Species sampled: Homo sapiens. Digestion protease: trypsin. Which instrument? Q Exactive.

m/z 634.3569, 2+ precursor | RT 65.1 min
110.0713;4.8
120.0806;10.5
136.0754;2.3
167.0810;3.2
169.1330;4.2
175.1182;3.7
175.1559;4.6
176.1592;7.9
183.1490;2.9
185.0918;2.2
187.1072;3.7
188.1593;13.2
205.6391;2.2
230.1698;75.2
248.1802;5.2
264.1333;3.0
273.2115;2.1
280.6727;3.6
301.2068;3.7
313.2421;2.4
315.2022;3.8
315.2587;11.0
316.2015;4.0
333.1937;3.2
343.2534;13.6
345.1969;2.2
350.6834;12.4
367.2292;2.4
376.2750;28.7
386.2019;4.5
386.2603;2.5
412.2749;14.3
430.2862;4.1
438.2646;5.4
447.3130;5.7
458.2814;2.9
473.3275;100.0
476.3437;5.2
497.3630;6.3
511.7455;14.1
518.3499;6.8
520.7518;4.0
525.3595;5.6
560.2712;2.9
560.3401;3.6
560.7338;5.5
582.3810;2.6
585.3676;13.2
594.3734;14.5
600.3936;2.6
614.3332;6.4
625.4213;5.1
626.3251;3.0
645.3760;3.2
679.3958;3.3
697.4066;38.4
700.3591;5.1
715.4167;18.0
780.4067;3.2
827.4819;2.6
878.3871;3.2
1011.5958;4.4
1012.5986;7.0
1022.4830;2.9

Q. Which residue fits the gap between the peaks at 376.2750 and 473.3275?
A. Subtraction gives 97.0525, which matches the residue mass of proline (P) (97.0528).

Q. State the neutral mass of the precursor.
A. It comes to 1266.699 Da, via (m/z − 1.00728) × 2.

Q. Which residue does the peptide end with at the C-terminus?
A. Lysine, K.

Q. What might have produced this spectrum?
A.
* (tmt)-LS(ph)LGDPK(tmt) | 99%

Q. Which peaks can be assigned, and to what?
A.
m/z 473.3275: y2+
m/z 230.1698: intact tag
m/z 697.4066: b5-H3PO4+
m/z 376.2750: y1+
m/z 412.2749: b2-H3PO4+
m/z 343.2534: b1+
m/z 585.3676: p-H3PO4++
m/z 315.2587: a1+
m/z 525.3595: b3-H3PO4+
m/z 645.3760: y4+
m/z 582.3810: b4-H3PO4+
m/z 827.4819: y6-H3PO4+

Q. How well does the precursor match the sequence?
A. Theory gives m/z 634.3568; the error is then +0.2 ppm.

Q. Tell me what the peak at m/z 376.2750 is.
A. m/z 376.2750 corresponds to y1+, i.e. the last residue (K), charge 1+.

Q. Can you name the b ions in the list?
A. b1.

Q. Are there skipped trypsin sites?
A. No.